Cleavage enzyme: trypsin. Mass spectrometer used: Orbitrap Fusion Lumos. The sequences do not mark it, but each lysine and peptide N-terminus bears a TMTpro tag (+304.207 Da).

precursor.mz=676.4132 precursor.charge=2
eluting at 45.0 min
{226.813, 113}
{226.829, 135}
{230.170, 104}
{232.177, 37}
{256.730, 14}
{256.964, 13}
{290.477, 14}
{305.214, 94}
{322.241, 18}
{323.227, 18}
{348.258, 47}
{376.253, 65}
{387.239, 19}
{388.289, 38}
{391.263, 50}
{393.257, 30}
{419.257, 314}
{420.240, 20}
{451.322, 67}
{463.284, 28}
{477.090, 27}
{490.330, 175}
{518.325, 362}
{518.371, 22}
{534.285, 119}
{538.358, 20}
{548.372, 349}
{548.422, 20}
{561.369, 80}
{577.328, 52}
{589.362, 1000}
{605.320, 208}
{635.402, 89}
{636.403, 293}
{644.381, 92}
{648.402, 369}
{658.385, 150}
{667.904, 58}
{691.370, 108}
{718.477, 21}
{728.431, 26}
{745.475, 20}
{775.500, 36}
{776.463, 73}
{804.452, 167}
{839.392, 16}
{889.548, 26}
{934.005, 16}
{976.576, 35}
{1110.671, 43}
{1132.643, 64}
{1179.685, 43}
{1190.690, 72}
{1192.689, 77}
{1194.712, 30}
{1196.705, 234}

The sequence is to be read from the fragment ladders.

From precursor m/z 676.4132 and charge 2+, the neutral mass comes to 1350.812 Da.

The y ions, taken from the C-terminus, build up from water plus a proton (19.018):
y1 451.322: +432.304 = K(+304.21)
y2 548.372: +97.050 = P
y4 718.477: +170.105 = a gap that may be A + V, or G + L/I (this step gives no order)
y5 775.500: +57.023 = G
y6 889.548: +114.048 = N
y7 976.576: +87.028 = S
From the last y ion up to MH+: 375.24 = A with the terminal +304.21

In the b series, reading runs from the N-terminus and begins at a proton (1.007):
b1 376.253: +375.246 = A with the terminal +304.21
b2 463.284: +87.031 = S
b3 577.328: +114.044 = N
b? 691.370: +114.042 = possibly N, or G + G
b? 804.452: +113.082 = L/I
Going from the last b ion to the whole peptide (MH+ minus water): 529.36 = a gap that may be K(+304.21) + P (this step gives no order)

The complement of y 718.477 lies 57.02 from b 691.370: G

With a calculated mass of 1350.812 Da, ASNGGLPK is the matched peptide. The ladders do not distinguish L from I.

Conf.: confident
Fragment assignments: y2 (548.372), b6 (804.452), b5 (691.370), cleaved tag (305.214), a6 (776.463), y1 (451.322), b1 (376.253), precursor-NH3++ (667.904), b3 (577.328), a1 (348.258), y5 (775.500), y7 (976.576), b2 (463.284), y6 (889.548), y4 (718.477)